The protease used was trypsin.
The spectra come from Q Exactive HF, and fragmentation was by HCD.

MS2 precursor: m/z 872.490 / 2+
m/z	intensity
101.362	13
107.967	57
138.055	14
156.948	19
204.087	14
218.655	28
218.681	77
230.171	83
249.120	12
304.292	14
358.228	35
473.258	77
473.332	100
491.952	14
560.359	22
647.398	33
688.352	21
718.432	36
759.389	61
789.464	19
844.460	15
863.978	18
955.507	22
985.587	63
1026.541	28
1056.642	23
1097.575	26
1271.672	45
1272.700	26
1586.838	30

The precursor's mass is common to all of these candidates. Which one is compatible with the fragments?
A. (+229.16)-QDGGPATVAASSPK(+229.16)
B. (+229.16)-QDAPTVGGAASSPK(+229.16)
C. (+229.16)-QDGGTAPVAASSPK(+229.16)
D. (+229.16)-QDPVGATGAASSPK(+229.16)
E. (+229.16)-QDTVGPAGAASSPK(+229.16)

Choose C, (+229.16)-QDGGTAPVAASSPK(+229.16). Compare the matched b and y ions: 10 for A, 10 for B, 14 for C, 10 for D and 10 for E.

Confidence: secure
Peak annotations: whole tag (230.171); b_1+ (358.228); b_2+ (473.258); y_2+ (473.332); y_3+ (560.359); y_4+ (647.398); b_5+ (688.352); y_5+ (718.432); b_6+ (759.389); y_6+ (789.464); p-NH3++ (863.978); b_8+ (955.507); y_8+ (985.587); b_9+ (1026.541); y_9+ (1056.642); b_10+ (1097.575)